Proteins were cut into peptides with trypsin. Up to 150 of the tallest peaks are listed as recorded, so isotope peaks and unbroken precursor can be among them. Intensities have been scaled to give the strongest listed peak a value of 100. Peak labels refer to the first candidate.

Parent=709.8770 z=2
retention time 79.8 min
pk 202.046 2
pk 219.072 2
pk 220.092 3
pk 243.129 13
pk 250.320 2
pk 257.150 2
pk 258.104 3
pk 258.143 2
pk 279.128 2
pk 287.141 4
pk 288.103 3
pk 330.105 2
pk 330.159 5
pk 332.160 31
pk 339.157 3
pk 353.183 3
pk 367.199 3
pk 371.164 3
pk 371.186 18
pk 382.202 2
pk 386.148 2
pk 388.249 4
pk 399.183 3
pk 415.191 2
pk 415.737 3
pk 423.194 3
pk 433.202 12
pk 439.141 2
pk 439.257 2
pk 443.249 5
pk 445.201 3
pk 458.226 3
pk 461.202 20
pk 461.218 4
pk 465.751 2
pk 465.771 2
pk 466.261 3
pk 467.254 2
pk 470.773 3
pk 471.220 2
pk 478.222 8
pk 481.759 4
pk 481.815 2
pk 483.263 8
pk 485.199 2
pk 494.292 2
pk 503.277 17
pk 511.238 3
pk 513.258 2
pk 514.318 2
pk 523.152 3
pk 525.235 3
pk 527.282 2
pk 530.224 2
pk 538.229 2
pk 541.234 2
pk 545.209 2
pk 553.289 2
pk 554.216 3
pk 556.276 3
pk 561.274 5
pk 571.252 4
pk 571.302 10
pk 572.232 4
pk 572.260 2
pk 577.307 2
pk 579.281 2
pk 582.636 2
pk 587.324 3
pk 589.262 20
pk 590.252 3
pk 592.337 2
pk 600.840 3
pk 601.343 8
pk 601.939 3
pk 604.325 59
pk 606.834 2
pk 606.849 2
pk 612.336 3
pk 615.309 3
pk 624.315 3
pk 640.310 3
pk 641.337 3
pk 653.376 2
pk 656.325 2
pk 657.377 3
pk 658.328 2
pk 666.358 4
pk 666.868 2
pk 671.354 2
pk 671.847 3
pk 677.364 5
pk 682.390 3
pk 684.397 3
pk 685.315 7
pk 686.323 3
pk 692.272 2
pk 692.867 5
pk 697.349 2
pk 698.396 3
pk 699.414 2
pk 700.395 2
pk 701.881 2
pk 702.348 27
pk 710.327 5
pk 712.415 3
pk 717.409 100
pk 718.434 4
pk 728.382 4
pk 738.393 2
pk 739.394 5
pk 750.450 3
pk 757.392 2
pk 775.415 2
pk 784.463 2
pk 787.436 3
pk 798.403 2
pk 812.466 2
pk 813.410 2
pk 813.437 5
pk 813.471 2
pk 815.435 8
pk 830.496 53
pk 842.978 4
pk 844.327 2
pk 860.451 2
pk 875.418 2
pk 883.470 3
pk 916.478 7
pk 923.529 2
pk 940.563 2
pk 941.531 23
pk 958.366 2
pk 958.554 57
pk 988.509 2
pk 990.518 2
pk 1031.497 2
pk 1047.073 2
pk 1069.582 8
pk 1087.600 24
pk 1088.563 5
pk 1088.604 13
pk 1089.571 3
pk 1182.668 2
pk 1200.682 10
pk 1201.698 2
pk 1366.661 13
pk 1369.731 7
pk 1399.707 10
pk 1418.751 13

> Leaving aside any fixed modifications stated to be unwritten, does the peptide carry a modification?
Nope.

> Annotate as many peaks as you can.
y3 at 388.249, y4 at 503.277, y5 at 604.325, y6 at 717.409, y7 at 830.496, y8 at 958.554, y9 at 1087.600, y10 at 1200.682, y10++ at 600.840, y11++ at 666.358, b3 at 332.160, b4 at 461.202, b5 at 589.262, b6 at 702.348, b7 at 815.435, b8 at 916.478, b9 at 1031.497, y2-NH3 at 258.143, y6-NH3 at 700.395, y7-H2O at 812.466, y8-NH3 at 941.531, y8-H2O++ at 470.773, y9-H2O at 1069.582, y10-H2O at 1182.668, y10-NH3++ at 592.337, b5-H2O at 571.252, b5-NH3 at 572.232, b6-NH3 at 685.315, b7-NH3 at 798.403, a7 at 787.436, parent at 1418.751, internal EQ at 258.104, internal LEQ at 371.186, internal ILTD at 443.249, b5-H2O M+1 at 572.260, b6-NH3 M+1 at 686.323, y7-H2O M+1 at 813.471, y9 M+1 at 1088.604

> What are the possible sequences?
SMLEQILTDIQK (very high)